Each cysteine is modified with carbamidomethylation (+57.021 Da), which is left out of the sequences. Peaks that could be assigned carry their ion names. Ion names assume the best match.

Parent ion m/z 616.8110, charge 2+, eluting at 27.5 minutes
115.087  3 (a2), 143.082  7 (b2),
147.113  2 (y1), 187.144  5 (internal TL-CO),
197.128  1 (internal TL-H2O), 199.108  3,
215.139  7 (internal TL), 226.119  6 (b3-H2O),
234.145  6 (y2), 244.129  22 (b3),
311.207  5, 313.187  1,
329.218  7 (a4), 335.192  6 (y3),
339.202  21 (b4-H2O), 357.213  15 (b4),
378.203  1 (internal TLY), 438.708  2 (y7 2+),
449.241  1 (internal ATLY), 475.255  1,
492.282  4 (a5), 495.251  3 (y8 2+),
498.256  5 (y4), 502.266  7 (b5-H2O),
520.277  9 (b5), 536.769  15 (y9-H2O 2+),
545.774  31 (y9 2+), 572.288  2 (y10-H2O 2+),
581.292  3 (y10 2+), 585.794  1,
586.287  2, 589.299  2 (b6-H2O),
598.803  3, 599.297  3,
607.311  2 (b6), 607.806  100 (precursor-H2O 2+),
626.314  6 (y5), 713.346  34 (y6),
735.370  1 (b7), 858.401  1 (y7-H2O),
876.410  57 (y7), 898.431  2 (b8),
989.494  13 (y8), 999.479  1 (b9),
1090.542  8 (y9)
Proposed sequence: AATLYSQYTSK 0.99
Monoisotopic mass: 1231.6085 Da
Mass error: -0.8 ppm
Share of listed intensity explained: 96%
Bonds covered: 10 of 10
Precursor neutral mass: 1231.607 Da
Order taken from the database: none

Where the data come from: Recorded for this sample: run type: standard. Fragmented using HCD. The peptides are synthetic standards.